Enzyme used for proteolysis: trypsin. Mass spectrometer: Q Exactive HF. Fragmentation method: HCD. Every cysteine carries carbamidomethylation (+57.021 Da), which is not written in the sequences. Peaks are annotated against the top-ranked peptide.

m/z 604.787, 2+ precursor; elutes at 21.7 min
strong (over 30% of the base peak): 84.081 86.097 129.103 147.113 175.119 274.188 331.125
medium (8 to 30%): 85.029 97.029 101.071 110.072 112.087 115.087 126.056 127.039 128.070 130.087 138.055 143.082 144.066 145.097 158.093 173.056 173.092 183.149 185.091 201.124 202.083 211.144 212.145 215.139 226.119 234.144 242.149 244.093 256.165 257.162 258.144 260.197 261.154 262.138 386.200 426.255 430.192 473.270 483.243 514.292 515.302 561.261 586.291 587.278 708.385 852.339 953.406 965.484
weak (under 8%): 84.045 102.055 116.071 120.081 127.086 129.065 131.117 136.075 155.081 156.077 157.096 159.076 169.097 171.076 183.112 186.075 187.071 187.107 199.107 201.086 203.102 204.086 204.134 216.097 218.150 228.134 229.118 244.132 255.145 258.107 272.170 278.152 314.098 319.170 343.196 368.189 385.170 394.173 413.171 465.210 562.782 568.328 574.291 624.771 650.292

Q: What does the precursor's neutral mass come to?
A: The calculation (m/z − 1.00728) × 2 returns 1207.559 Da.

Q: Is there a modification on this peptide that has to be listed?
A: Negative.

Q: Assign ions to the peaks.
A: 84.081 [K-NH3 immonium], 86.097 [L/I immonium], 115.087 [a2], 129.103 [y1-H2O], 130.087 [y1-NH3], 143.082 [b2], 147.113 [y1], 234.144 [y2], 256.165 [b3], 394.173 [y3], 465.210 [y4], 650.292 [y6], 852.339 [y8], 953.406 [y9]

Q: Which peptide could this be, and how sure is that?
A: AALTSDNAACSK
P(correct): 99%
Other contenders: none

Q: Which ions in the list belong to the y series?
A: y1, y2, y3, y4, y6, y8 and y9.